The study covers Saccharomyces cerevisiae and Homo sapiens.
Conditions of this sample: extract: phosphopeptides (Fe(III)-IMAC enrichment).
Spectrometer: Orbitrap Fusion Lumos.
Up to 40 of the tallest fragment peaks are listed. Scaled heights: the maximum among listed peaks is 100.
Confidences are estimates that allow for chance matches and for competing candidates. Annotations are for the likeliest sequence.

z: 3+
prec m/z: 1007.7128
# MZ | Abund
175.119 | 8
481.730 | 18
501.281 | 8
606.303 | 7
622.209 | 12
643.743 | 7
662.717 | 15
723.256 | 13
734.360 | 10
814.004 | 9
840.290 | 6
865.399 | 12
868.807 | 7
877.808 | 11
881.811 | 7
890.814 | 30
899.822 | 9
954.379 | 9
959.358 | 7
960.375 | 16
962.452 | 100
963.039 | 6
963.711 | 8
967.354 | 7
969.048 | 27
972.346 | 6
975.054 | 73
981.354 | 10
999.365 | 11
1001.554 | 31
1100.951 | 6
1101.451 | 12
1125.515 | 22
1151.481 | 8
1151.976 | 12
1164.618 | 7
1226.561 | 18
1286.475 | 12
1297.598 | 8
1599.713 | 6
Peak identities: none
Rank 1: no reliable match